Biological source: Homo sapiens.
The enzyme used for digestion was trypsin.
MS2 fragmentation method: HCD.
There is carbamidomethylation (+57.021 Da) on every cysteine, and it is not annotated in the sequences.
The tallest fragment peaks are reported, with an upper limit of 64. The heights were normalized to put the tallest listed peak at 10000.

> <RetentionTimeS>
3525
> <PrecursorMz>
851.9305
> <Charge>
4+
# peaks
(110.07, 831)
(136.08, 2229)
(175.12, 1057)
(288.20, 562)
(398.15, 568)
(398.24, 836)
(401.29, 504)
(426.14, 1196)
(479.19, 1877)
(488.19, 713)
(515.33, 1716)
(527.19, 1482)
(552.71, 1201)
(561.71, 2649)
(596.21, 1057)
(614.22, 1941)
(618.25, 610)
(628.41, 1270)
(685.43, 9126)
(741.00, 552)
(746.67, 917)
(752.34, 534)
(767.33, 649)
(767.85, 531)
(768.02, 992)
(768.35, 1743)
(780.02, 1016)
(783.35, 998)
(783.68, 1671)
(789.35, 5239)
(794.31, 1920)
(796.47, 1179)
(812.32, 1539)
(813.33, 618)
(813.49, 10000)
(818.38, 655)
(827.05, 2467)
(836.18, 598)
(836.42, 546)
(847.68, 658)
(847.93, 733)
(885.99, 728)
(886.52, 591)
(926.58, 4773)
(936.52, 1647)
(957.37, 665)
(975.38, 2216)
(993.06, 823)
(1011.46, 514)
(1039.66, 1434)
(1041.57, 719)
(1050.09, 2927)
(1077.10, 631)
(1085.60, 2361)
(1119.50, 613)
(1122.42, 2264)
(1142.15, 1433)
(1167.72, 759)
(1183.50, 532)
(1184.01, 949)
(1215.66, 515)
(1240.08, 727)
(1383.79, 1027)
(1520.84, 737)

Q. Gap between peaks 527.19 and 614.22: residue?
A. The gap is 87.03, which matches serine (S), residue mass 87.03.

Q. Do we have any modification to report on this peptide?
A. Yes, record acetylation on the N-terminus and oxidation on M9.

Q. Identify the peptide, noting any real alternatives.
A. (ac)-MDHTSPTYM(ox)LANLTHLHSEQLLQGLNLLR, confident, 99%

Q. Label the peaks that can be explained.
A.
ion	m/z
y7	813.49
y6	685.43
b20^3	789.35
y8	926.58
y18^2	1050.09
b9^2	561.71
b21^3	827.05
y19^2	1085.60
b9	1122.42
imm Y	136.08
b8	975.38
b5	614.22
b7-H2O	794.31
b8-H2O^2	479.19
y4	515.33
y16^2	936.52
b7	812.32
b4	527.19
y9	1039.66
y20^2	1142.15
y5	628.41
b9-H2O^2	552.71
b3	426.14
y7-NH3	796.47
y1	175.12
b5-H2O	596.21
y12	1383.79
b19^3	746.67
imm H	110.07
y17^2	993.06
y10	1167.72
y13	1520.84
precursor-NH3^4+i	847.93
b21^2	1240.08
y18-NH3^2	1041.57
b8^2	488.19
b8-H2O	957.37
precursor-NH3^4	847.68
b13^2	767.33
y19-NH3^2	1077.10
b19^2	1119.50
b10^2	618.25
a3	398.15
y2	288.20
y21^2	1215.66
b17^2	1011.46
y3	401.29

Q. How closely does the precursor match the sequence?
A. The computed m/z is 851.9327; the error is therefore -2.6 ppm.

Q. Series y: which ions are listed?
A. y1, y2, y3, y4, y5, y6, y7, y8, y9, y10, y12, y13, y16, y17, y18, y19, y20 and y21.